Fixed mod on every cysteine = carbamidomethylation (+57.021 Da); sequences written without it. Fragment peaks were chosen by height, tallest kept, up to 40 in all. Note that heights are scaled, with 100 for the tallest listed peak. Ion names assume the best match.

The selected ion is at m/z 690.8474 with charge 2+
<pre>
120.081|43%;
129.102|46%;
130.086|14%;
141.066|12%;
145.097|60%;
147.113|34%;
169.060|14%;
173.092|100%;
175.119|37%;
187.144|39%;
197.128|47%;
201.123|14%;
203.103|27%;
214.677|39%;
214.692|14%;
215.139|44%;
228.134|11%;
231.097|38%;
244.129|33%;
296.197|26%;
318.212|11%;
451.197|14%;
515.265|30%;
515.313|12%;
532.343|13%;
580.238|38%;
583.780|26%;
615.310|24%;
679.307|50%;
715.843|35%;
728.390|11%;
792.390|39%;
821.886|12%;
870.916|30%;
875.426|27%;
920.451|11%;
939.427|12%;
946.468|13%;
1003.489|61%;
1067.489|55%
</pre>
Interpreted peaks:
m/z 175.119: y1
m/z 451.197: y3
m/z 580.238: y4
m/z 679.307: y5
m/z 792.390: y6
m/z 939.427: y7
m/z 1067.489: y9
m/z 583.780: y10^2+
m/z 215.139: b2
m/z 615.310: y5-CH4SO
m/z 728.390: y6-CH4SO
m/z 875.426: y7-CH4SO
m/z 946.468: y8-CH4SO
m/z 1003.489: y9-CH4SO
m/z 197.128: b2-H2O
m/z 296.197: b3-H2O
m/z 187.144: a2
m/z 228.134: VGA internal
Rank 1: LTVGAM(+15.99)IVEEM(+15.99)R
ID confidence: very high, 99%
Elemental formula: C57H101N15O20S2; Calculated monoisotopic mass: 1379.6789 Da; Bond coverage: 8 of 11; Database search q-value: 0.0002; Source protein: DNA polymerase eta (Polh, Q9JJN0); Location: 189-200; Organism: Mus musculus; Order not shown by the fragments: L1-T2, G4-A5, E10-M11

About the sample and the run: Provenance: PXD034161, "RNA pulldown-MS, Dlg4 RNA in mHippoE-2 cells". The sample is from Mus musculus. Protein digestion was performed with trypsin. The experiment used Q Exactive HF as its mass spectrometer.